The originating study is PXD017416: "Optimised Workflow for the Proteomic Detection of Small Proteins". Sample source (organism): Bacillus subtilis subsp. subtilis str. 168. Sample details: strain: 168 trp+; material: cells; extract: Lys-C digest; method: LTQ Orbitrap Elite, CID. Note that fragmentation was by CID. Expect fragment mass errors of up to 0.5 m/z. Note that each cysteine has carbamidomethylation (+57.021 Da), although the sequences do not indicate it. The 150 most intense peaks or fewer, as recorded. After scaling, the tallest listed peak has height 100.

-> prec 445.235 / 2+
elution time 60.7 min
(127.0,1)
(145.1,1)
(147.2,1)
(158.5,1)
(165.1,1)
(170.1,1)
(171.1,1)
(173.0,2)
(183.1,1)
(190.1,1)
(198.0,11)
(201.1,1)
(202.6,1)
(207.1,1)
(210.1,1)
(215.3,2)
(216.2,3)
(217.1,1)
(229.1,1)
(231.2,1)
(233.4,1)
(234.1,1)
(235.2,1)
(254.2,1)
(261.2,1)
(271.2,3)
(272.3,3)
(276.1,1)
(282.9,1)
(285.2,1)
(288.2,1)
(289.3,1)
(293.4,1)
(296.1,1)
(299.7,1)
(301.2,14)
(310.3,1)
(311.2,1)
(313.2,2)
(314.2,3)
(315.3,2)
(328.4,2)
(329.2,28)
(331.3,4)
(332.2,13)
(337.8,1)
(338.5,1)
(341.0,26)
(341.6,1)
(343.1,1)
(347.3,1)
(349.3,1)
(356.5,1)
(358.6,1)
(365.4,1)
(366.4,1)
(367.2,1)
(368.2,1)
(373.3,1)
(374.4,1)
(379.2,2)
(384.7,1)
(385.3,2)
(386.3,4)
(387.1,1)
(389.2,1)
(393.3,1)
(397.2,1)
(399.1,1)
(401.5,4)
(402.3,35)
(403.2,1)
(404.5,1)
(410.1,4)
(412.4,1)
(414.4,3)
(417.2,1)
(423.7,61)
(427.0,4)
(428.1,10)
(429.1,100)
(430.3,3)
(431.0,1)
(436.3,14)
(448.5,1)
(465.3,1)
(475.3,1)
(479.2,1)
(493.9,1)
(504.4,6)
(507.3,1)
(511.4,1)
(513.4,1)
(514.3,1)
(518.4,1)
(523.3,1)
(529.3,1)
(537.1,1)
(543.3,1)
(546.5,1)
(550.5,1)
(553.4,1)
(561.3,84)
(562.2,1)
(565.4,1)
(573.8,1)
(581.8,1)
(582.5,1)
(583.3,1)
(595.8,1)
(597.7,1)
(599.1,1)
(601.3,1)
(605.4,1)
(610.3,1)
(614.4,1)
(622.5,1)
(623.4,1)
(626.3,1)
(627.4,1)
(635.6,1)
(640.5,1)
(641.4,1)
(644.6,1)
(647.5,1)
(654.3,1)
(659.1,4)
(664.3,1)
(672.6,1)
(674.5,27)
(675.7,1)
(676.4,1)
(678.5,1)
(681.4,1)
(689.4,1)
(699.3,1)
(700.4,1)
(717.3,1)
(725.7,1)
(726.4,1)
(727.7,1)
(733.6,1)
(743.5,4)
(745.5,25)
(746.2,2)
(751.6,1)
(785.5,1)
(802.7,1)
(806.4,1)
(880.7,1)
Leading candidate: (+43.01)-TAIGDIEK
ID confidence: 90%
Modifications: carbamylation on the N-terminus; Calculated mass: 888.4553 Da; Backbone bonds with an ion: 5 of 7; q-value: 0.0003; Protein match: Ribosome-recycling factor (frr, P81101); Organism: Bacillus subtilis; Measured neutral mass: 888.455 Da; Residues the ladder does not order: D5-E7
Fragment ions: 198.0 b2-H2O, 216.2 b2, 272.3 y5-H2O^2+, 301.2 a3, 329.2 b3, 386.3 b4, 387.1 b4 M+1, 436.3 p-H2O^2+, 504.4 y4, 561.3 y5, 562.2 y5 M+1, 674.5 y6, 743.5 b7, 745.5 y7